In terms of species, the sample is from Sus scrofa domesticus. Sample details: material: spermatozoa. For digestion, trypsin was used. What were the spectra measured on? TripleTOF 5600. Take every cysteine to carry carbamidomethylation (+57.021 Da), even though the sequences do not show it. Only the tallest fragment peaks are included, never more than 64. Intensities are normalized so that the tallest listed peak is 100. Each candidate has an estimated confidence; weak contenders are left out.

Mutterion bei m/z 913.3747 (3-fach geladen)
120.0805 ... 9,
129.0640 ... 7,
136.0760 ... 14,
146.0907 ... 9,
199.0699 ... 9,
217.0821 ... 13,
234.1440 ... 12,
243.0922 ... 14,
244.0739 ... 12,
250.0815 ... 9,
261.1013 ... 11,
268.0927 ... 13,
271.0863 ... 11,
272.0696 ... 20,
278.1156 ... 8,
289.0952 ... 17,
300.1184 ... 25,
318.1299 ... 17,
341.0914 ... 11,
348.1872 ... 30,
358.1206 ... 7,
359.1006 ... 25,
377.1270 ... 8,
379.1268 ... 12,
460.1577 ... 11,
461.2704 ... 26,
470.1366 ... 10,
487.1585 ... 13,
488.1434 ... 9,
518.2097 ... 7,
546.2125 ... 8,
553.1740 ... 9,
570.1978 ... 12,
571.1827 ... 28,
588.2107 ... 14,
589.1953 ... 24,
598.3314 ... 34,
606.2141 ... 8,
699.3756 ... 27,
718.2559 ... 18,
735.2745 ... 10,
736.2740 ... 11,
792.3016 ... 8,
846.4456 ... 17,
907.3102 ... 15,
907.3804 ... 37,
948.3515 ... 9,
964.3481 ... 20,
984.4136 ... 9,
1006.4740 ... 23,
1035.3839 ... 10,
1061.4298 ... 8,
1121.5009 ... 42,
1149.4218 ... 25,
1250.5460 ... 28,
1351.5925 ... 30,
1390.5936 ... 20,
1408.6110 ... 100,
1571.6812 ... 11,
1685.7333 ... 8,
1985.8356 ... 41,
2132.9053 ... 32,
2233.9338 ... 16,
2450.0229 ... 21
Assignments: {"234.1440": "y2", "348.1872": "y3", "461.2704": "y4", "598.3314": "y5", "699.3756": "y6", "846.4456": "y7", "1006.4740": "y8", "1121.5009": "y9", "1250.5460": "y10", "1351.5925": "y11", "1408.6110": "y12", "1571.6812": "y13", "1685.7333": "y14", "907.3804": "y16++", "1985.8356": "y18", "2132.9053": "y19", "2233.9338": "y20", "2450.0229": "y22", "289.0952": "b2", "606.2141": "b5", "1390.5936": "y12-H2O", "984.4136": "y18-H2O++", "271.0863": "b2-H2O", "272.0696": "b2-NH3", "358.1206": "b3-H2O", "359.1006": "b3-NH3", "487.1585": "b4-H2O", "488.1434": "b4-NH3", "588.2107": "b5-H2O", "589.1953": "b5-NH3", "735.2745": "b6-H2O", "792.3016": "b7-H2O", "964.3481": "b9-H2O", "1035.3839": "b10-H2O", "1149.4218": "b11-H2O", "261.1013": "a2", "129.0640": "int(GA)", "199.0699": "int(SE-H2O)", "217.0821": "int(SE)", "300.1184": "int(SET-H2O)", "318.1299": "int(SET)", "546.2125": "int(CFTH)", "120.0805": "imm(F)", "136.0760": "imm(Y)"}
Proposed sequence: QCSETFGDGANYGTEDCFTHLNSK
Estimated probability: 0.99
Elemental formula: C113H164N32O44S2
Monoisotopic mass: 2737.1021 Da
Precursor mass error: +0.1 ppm
Explained intensity: 79%
From protein: Disintegrin and metalloproteinase domain-containing protein 2 (ADAM2, A0A8D1KBK0)
Organism: Sus scrofa